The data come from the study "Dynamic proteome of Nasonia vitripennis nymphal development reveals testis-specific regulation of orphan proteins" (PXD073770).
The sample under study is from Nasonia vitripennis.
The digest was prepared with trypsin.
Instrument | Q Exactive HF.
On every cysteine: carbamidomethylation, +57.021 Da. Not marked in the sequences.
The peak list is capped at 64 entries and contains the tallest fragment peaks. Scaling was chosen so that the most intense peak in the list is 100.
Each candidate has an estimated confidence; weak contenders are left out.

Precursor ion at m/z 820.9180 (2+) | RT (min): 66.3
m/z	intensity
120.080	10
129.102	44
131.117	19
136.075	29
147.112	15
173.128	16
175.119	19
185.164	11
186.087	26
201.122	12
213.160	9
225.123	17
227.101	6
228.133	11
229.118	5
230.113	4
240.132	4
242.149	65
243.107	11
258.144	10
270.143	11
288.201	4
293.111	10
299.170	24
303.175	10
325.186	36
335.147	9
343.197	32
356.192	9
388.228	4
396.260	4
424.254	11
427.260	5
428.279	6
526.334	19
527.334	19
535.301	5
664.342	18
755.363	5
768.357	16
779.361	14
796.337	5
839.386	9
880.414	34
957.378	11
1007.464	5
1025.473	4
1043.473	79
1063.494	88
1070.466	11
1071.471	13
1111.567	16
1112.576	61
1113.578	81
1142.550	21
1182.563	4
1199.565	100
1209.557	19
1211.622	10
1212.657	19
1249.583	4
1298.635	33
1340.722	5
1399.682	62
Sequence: LQTVGVYTDEFNVR
Confidence in the match: very strong
PTMs: none; Formula: C73H113N19O24; Calculated monoisotopic mass: 1639.8206 Da; Mass error: +0.5 ppm; Explained intensity: 49%; Bond coverage: 11 of 13; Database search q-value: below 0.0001; From protein: Agenet-like domain-containing protein (100121281, A0A7M7QHJ6); Location: 214-227; Taxon: Nasonia vitripennis
Fragment ions: 175.12 (y1 +R) | 388.23 (y3 +NV) | 535.30 (y4 +F) | 664.34 (y5 +E) | 779.36 (y6 +D) | 880.41 (y7 +T) | 1043.47 (y8 +Y) | 1142.55 (y9 +V) | 1199.57 (y10 +G) | 1298.64 (y11 +V) | 1399.68 (y12 +T) | 242.15 (b2 +LQ) | 343.20 (b3 +T) | 1025.47 (y8-H2O) | 755.36 (y13-H2O++) | 225.12 (b2-NH3) | 325.19 (b3-H2O) | 424.25 (b4-H2O) | 173.13 (internal-TV-CO) | 201.12 (internal-TV) | 230.11 (internal-QT) | 240.13 (internal-TVG-H2O) | 258.14 (internal-TVG) | 120.08 (imm. F) | 136.08 (imm. Y)